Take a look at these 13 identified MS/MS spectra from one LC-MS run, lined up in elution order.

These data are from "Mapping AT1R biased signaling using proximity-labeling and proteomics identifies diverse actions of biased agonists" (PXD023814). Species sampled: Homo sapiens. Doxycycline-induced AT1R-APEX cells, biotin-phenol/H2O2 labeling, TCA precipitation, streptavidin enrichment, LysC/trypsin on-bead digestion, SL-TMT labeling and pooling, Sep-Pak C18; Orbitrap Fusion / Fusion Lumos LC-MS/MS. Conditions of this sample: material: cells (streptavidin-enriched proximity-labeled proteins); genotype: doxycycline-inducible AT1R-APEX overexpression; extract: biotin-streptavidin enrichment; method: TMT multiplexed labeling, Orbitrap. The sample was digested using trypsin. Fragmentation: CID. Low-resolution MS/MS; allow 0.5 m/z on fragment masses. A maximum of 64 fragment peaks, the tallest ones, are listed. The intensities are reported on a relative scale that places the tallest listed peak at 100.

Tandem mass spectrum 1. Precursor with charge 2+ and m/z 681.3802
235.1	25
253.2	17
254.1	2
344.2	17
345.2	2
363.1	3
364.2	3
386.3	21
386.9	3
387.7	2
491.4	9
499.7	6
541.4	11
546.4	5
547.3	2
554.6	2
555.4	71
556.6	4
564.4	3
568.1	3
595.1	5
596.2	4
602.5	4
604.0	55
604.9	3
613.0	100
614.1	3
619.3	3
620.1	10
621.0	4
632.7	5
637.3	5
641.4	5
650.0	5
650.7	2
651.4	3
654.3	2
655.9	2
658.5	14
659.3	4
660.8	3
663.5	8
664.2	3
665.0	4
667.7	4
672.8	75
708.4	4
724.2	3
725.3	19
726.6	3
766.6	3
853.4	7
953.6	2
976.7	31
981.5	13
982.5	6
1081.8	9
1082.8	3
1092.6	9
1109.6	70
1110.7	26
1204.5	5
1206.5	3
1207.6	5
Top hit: [TMT6plex]-RPLEQQQPH
Confidence: confident
Modifications: a TMT 6/10/11-plex tag on the N-terminus
Chemical formula: C56[13C]4H97N18[15N]O17
Precursor neutral mass: 1360.746 Da
Stretches of unproven order: P2-E4
Labelled peaks:
y2-H2O: 235.1
y2: 253.2
y3-NH3: 364.2
b1: 386.3
b6(2+): 491.4
b7(2+): 555.4
b8(2+): 604.0
y5-H2O: 619.3
y5: 637.3
precursor-H2O(2+): 672.8
b4-NH3: 708.4
b4: 725.3
b5: 853.4
a6: 953.6
y8: 976.7
b6: 981.5
b6 isotope: 982.5
b7-NH3: 1092.6
b7: 1109.6
b7 isotope: 1110.7

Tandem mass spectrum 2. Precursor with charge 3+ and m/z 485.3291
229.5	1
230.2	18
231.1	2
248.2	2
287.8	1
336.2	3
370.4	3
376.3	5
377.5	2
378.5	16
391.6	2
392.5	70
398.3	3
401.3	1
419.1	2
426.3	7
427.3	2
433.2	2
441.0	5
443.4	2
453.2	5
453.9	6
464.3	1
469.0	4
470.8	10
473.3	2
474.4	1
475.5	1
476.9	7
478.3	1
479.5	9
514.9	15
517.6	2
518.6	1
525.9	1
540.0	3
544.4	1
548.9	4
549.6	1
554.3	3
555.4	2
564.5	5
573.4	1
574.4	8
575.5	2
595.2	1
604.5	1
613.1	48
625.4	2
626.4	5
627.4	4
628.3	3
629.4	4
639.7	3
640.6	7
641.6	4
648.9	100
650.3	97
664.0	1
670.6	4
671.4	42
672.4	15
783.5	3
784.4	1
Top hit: [TMT6plex]-PVK[TMT6plex]PPTK[TMT6plex]
Confidence: confident
Modifications: a TMT 6/10/11-plex tag on the N-terminus, a TMT 6/10/11-plex tag on K3 and a TMT 6/10/11-plex tag on K7
Chemical formula: C60[13C]12H123N12[15N]3O15
Precursor neutral mass: 1452.965 Da
Stretches of unproven order: P5-T6
Labelled peaks:
y4(2+): 336.2
y1: 376.3
y1 isotope: 377.5
b3(2+): 392.5
a2: 398.3
b2: 426.3
b2 isotope: 427.3
b4(2+): 441.0
precursor-H2O(3+): 479.5
y5(2+): 514.9
b6(2+): 540.0
y6(2+): 564.5
y3: 574.4
y3 isotope: 575.5
y4: 671.4
y4 isotope: 672.4
b3: 783.5
b3 isotope: 784.4

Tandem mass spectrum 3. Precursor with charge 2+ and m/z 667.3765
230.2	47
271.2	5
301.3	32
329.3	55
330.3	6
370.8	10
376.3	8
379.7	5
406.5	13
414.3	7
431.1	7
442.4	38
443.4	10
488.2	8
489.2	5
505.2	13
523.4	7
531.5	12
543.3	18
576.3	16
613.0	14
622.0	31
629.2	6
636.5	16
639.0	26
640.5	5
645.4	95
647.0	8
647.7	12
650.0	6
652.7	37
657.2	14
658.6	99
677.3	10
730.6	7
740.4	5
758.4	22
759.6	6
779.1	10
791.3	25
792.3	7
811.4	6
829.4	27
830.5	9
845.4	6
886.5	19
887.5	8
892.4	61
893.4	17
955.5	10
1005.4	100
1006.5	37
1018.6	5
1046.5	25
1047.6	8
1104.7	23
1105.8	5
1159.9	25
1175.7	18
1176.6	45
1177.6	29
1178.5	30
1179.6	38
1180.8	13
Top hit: [TMT6plex]-VLTNTAGC[Carbamidomethyl]LR
Confidence: confident
Modifications: a TMT 6/10/11-plex tag on the N-terminus and carbamidomethylation on C8
Chemical formula: C53[13C]4H101N16[15N]O17S
Precursor neutral mass: 1332.738 Da
Stretches of unproven order: L9-R10
Labelled peaks:
y2-NH3: 271.2
a1: 301.3
b1: 329.3
a2: 414.3
b2: 442.4
b2 isotope: 443.4
y4-NH3: 488.2
y4: 505.2
b3: 543.3
y5: 576.3
b4: 657.2
precursor-H2O(2+): 658.6
y6: 677.3
b5-H2O: 740.4
b5: 758.4
b5 isotope: 759.6
y7: 791.3
y7 isotope: 792.3
b6-H2O: 811.4
b6: 829.4
b6 isotope: 830.5
b7: 886.5
b7 isotope: 887.5
y8: 892.4
y8 isotope: 893.4
y9: 1005.4
y9 isotope: 1006.5
a8: 1018.6
b8: 1046.5
b8 isotope: 1047.6

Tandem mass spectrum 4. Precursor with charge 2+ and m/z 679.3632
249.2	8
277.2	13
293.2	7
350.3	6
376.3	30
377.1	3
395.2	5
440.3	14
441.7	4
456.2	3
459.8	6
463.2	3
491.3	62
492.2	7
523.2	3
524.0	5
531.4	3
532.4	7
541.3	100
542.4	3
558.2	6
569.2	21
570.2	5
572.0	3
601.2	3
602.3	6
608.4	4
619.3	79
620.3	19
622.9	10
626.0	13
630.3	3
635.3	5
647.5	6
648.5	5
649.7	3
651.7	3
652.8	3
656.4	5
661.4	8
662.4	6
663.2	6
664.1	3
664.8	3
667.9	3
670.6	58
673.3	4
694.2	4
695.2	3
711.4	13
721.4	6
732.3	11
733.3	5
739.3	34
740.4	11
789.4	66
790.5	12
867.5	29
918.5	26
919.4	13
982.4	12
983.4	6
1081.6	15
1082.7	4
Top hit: LYYEGLQDK[TMT6plex]
Confidence: confident
Modifications: a TMT 6/10/11-plex tag on K9
Chemical formula: C60[13C]4H97N12[15N]O19
Precursor neutral mass: 1356.712 Da
Stretches of unproven order: none
Labelled peaks:
a2: 249.2
b2: 277.2
y1: 376.3
y1 isotope: 377.1
b3: 440.3
y6(2+): 459.8
y2: 491.3
y2 isotope: 492.2
y7(2+): 541.3
b4: 569.2
b4 isotope: 570.2
y3-H2O: 601.2
y3-NH3: 602.3
y3: 619.3
y3 isotope: 620.3
y8(2+): 622.9
b5: 626.0
precursor-H2O(2+): 670.6
b6-H2O: 721.4
y4: 732.3
y4 isotope: 733.3
b6: 739.3
b6 isotope: 740.4
y5: 789.4
y5 isotope: 790.5
b7: 867.5
y6: 918.5
y6 isotope: 919.4
b8: 982.4
b8 isotope: 983.4
y7: 1081.6
y7 isotope: 1082.7

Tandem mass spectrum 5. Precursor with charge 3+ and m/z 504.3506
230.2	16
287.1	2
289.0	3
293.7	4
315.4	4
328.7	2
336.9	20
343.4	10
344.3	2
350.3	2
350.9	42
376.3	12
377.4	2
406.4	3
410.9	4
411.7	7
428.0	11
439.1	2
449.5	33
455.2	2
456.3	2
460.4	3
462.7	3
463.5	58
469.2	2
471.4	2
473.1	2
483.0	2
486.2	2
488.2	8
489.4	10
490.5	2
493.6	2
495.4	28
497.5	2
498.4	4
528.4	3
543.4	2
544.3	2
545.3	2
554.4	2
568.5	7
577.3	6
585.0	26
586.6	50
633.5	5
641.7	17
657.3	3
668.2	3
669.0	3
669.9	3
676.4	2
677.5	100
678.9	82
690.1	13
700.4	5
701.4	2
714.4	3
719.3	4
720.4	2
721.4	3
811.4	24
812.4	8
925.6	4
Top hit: [TMT6plex]-LK[TMT6plex]PGAPLK[TMT6plex]
Confidence: fairly confident
Modifications: a TMT 6/10/11-plex tag on the N-terminus, a TMT 6/10/11-plex tag on K2 and a TMT 6/10/11-plex tag on K8
Chemical formula: C63[13C]12H130N13[15N]3O15
Precursor neutral mass: 1510.030 Da
Stretches of unproven order: P3-G4
Labelled peaks:
b1: 343.4
b2(2+): 350.9
y1: 376.3
y1 isotope: 377.4
y6(2+): 406.4
b4(2+): 428.0
b5(2+): 463.5
y2: 489.4
y2 isotope: 490.5
y7(2+): 585.0
y3: 586.6
y6: 811.4
y6 isotope: 812.4
b5: 925.6

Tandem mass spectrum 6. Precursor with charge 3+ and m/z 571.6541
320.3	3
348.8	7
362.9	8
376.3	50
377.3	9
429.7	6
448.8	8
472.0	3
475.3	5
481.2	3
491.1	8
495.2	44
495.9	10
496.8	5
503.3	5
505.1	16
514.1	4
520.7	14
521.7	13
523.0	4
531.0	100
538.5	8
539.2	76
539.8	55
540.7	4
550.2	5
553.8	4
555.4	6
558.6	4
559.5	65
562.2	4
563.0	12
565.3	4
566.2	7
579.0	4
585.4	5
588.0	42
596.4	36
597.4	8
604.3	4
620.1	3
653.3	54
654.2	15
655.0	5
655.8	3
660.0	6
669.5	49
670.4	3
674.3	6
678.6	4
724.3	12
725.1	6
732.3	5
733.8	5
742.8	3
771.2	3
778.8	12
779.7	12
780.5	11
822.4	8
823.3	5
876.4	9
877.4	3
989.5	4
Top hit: [TMT6plex]-C[Carbamidomethyl]LTQSGIAGGYK[TMT6plex]
Confidence: confident
Modifications: a TMT 6/10/11-plex tag on the N-terminus, carbamidomethylation on C1 and a TMT 6/10/11-plex tag on K12
Chemical formula: C69[13C]8H127N17[15N]2O22S
Precursor neutral mass: 1711.940 Da
Stretches of unproven order: C1-L2, S5-G6
Labelled peaks:
y1: 376.3
y1 isotope: 377.3
b7(2+): 495.2
b2: 503.3
b8(2+): 531.0
y2: 539.2
y9(2+): 555.4
b9(2+): 559.5
b10(2+): 588.0
y3: 596.4
y3 isotope: 597.4
b3: 604.3
y4: 653.3
y4 isotope: 654.2
b11(2+): 669.5
y5: 724.3
y5 isotope: 725.1
b4: 732.3
b6: 876.4
b6 isotope: 877.4
b7: 989.5

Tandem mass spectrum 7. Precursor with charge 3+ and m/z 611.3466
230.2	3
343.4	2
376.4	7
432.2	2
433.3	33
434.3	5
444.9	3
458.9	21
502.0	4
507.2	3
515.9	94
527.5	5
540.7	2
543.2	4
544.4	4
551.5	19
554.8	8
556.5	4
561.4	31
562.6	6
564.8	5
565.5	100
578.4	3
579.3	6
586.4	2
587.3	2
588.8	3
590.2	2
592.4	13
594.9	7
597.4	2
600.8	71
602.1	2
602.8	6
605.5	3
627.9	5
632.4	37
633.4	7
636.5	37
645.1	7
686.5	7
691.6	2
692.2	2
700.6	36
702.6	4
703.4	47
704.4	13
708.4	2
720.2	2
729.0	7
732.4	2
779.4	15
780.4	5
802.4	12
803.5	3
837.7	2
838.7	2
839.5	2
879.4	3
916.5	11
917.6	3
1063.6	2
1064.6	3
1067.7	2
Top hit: [TMT6plex]-MISFAHNVAAQGK[TMT6plex]
Confidence: confident
Modifications: a TMT 6/10/11-plex tag on the N-terminus and a TMT 6/10/11-plex tag on K13
Chemical formula: C76[13C]8H136N20[15N]2O21S
Precursor neutral mass: 1831.018 Da
Stretches of unproven order: M1-F4, H6-N7, A10-Q11
Labelled peaks:
y1: 376.4
y2: 433.3
y2 isotope: 434.3
y7(2+) or b6(2+): 458.9
b7(2+): 515.9
y8(2+): 527.5
y3 or b3: 561.4
b8(2+): 565.5
b9(2+): 600.8
y4: 632.4
y4 isotope: 633.4
y10(2+) or b10(2+): 636.5
b11(2+): 700.6
y5: 703.4
y5 isotope: 704.4
b4: 708.4
b12(2+): 729.0
b5: 779.4
b5 isotope: 780.4
y6: 802.4
y6 isotope: 803.5
y7 or b6: 916.5

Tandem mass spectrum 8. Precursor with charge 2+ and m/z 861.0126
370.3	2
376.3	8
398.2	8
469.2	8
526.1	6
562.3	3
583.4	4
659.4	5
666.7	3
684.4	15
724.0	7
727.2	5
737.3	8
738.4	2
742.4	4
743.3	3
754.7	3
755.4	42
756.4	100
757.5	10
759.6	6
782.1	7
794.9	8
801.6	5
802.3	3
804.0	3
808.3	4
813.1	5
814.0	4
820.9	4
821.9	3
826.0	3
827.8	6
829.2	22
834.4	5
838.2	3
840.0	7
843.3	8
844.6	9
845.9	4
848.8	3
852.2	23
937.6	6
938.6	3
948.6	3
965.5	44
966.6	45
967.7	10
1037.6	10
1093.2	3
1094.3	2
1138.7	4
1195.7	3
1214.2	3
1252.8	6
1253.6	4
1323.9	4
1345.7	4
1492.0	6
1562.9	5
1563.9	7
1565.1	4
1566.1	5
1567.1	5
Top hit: [TMT6plex]-PAAGGTAPLPPWK[TMT6plex]
Confidence: confident
Modifications: a TMT 6/10/11-plex tag on the N-terminus and a TMT 6/10/11-plex tag on K13
Chemical formula: C76[13C]8H131N17[15N]2O19
Precursor neutral mass: 1720.011 Da
Stretches of unproven order: P1-A2, P8-L9
Labelled peaks:
a2: 370.3
y1: 376.3
b2: 398.2
b3: 469.2
b4: 526.1
y2: 562.3
b5: 583.4
y3: 659.4
b6: 684.4
b7-H2O: 737.3
b7: 755.4
y4: 756.4
y4 isotope: 757.5
b8-H2O: 834.4
precursor-H2O(2+): 852.2
b9: 965.5
y6: 966.6
y6 isotope: 967.7
y7: 1037.6
y8: 1138.7
y9: 1195.7
y10: 1252.8
y10 isotope: 1253.6
y11: 1323.9
b12: 1345.7

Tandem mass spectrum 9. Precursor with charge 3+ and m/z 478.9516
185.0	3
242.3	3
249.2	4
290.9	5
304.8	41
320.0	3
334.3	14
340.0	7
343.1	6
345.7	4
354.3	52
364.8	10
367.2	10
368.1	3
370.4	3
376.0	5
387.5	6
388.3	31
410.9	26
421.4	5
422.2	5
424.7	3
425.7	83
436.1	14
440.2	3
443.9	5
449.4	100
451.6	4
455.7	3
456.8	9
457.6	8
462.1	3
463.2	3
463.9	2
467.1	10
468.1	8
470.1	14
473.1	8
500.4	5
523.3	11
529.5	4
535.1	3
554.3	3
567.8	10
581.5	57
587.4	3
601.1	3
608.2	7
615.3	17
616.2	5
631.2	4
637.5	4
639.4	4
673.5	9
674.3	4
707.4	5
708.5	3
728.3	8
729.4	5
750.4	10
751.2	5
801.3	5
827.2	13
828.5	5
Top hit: [TMT6plex]-HLQVIFGHLAA
Confidence: confident
Modifications: a TMT 6/10/11-plex tag on the N-terminus
Chemical formula: C65[13C]4H108N17[15N]O15
Precursor neutral mass: 1433.833 Da
Stretches of unproven order: L2-Q3, F6-H8
Labelled peaks:
b3(2+): 304.8
b4(2+): 354.3
y7(2+): 364.8
b1: 367.2
b1 isotope: 368.1
b5(2+) or y4: 410.9
b9(3+): 425.7
b10(3+): 449.4
b2-H2O: 462.1
b8(2+): 581.5
b3: 608.2
y6: 615.3
y6 isotope: 616.2
b10(2+): 673.5
b4: 707.4
b4 isotope: 708.5
y7: 728.3
y8: 827.2

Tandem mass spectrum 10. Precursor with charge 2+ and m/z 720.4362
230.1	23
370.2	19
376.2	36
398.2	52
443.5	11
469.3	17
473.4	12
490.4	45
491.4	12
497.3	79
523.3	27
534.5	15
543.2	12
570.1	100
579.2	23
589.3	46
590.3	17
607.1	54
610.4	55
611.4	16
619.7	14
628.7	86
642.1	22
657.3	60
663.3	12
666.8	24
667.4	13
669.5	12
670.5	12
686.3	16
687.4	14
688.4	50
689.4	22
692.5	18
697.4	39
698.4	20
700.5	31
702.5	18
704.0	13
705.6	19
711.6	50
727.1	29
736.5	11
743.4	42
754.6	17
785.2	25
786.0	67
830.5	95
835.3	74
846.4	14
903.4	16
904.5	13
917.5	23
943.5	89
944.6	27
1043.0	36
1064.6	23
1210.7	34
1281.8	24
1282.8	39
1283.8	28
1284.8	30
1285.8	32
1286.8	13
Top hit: [TMT6plex]-PAVLSGYFK[TMT6plex]
Confidence: confident
Modifications: a TMT 6/10/11-plex tag on the N-terminus and a TMT 6/10/11-plex tag on K9
Chemical formula: C64[13C]8H112N12[15N]2O16
Precursor neutral mass: 1438.858 Da
Stretches of unproven order: P1-A2
Labelled peaks:
a2: 370.2
y1: 376.2
b2: 398.2
a3: 469.3
b3: 497.3
y2: 523.3
b4: 610.4
b4 isotope: 611.4
a5 or y3-NH3: 669.5
y3: 686.3
b5: 697.4
b5 isotope: 698.4
precursor-H2O(2+): 711.6
b6-H2O: 736.5
y4: 743.4
y5: 830.5
b7: 917.5
y6: 943.5
y6 isotope: 944.6
b8: 1064.6

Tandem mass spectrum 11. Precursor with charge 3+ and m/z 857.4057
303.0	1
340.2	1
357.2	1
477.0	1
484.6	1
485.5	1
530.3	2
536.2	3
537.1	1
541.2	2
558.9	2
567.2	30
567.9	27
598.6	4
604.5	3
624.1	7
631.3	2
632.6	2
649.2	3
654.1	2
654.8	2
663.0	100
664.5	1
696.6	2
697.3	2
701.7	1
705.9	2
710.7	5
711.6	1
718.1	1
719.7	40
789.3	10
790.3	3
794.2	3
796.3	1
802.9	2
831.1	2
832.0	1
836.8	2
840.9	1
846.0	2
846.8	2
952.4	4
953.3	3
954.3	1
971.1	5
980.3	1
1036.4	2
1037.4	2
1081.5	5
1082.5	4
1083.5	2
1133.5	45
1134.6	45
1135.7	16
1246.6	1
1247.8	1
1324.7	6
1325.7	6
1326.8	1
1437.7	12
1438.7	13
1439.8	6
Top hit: [TMT6plex]-SGNSDVYENEIPGGQYTNLHF
Confidence: confident
Modifications: a TMT 6/10/11-plex tag on the N-terminus
Chemical formula: C110[13C]4H165N28[15N]O39
Precursor neutral mass: 2569.195 Da
Stretches of unproven order: S1-V6, N9-E10, P12-Q15, T17-L19, H20-F21
Labelled peaks:
y10(2+): 567.2
y11(2+): 624.1
y5: 631.3
b10(2+): 663.0
b11(2+): 719.7
b6: 789.3
b6 isotope: 790.3
y6: 794.2
b7: 952.4
b7 isotope: 953.3
b8: 1081.5
b8 isotope: 1082.5
y10: 1133.5
b19(2+): 1134.6
b10: 1324.7
b10 isotope: 1325.7
b11: 1437.7
b11 isotope: 1438.7

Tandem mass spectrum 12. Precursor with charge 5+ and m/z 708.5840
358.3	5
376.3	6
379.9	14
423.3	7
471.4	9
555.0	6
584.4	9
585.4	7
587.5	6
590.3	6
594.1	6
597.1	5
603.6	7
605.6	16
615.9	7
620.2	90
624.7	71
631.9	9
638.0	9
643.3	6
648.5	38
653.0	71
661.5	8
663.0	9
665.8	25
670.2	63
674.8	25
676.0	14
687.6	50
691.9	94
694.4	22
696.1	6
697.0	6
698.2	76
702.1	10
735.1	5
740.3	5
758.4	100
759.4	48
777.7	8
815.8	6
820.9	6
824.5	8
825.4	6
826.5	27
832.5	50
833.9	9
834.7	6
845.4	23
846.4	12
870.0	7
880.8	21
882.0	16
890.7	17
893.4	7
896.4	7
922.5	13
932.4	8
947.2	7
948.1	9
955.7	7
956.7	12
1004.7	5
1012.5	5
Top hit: IITHPNFNGNTLDNDIMLIK[TMT6plex]LSSPATLNSR
Confidence: confident
Modifications: a TMT 6/10/11-plex tag on K20
Chemical formula: C152[13C]4H257N42[15N]O48S
Precursor neutral mass: 3537.884 Da
Stretches of unproven order: I1-T11, L12-D15, M17-L18, P24-A25, T26-R30
Labelled peaks:
y7(2+): 379.9
y5: 590.3
b11(2+): 605.6
y6-H2O: 643.3
y11(2+): 702.1
y7: 758.4
y7 isotope: 759.4
b20(3+): 832.5
b15(2+): 833.9
y8: 845.4
y8 isotope: 846.4
b16(2+): 890.7
y9: 932.4
b18(2+): 1012.5

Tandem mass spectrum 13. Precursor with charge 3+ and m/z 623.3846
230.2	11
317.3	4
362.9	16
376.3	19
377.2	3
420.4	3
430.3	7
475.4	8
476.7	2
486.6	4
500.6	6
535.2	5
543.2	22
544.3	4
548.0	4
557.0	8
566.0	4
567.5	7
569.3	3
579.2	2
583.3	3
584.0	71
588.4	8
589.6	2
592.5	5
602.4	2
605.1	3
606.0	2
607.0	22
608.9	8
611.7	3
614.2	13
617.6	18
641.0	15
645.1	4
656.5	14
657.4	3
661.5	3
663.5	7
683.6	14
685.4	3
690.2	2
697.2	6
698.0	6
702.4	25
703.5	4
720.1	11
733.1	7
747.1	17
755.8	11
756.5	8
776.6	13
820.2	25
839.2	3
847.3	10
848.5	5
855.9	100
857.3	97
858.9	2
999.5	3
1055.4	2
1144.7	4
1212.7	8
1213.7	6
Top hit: [TMT6plex]-SLLIPYLDNLVK[TMT6plex] with a sodium ion in place of a proton (+21.982 Da); the site is not settled
Confidence: fairly confident
Precursor neutral mass: 1867.132 Da
Labelled peaks:
b1: 317.3
y1: 376.3
y1 isotope: 377.2
b2: 430.3
y2: 475.4
b8(2+): 584.0
y3: 588.4
y3 isotope: 589.6
y8(2+): 607.0
precursor-H2O(3+): 617.6
b9(2+): 641.0
b4: 656.5
b4 isotope: 657.4
y9(2+): 663.5
y4-NH3: 685.4
y4: 702.4
y4 isotope: 703.5
y10(2+): 720.1
b11(2+): 747.1
y11(2+): 776.6
y8: 1212.7
y8 isotope: 1213.7